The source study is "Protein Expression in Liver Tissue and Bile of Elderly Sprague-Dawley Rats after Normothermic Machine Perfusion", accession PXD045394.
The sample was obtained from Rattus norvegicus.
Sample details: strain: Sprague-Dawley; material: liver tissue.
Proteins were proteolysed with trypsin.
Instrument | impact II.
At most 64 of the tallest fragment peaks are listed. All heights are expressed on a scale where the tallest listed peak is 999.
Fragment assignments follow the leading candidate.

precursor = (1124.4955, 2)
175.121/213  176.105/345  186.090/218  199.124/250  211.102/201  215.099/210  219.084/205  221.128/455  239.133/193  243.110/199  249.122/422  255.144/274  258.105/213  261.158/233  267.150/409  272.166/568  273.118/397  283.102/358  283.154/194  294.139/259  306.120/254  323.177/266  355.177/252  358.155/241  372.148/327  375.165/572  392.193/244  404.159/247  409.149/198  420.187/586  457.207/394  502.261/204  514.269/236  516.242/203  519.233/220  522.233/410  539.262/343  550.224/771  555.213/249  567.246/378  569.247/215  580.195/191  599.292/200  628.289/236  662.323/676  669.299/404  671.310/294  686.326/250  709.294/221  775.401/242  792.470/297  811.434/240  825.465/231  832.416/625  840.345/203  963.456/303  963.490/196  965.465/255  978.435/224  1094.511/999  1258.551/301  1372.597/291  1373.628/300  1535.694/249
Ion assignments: 175.121 = y1; 221.128 = a2; 249.122 = b2; 255.144 = y2-NH3; 273.118 = internal-TGN; 392.193 = a4; 409.149 = internal-NYM; 420.187 = b4; 539.262 = a5; 550.224 = b5-NH3; 567.246 = b5; 662.323 = y5; 686.326 = y11^2+; 775.401 = y6; 832.416 = y7; 963.456 = y8; 1094.511 = y9
Leading candidate: FTGNFFYNYMMGIEFNPR (prob. 99%)
Modifications: none
Formula: C106H142N24O27S2
Precursor mass error: -6.8 ppm
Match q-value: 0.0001
Protein match: 7-dehydrocholesterol reductase (Dhcr7, Q9Z2Z8)
Residues: 207-224
Protein's organism: Rattus norvegicus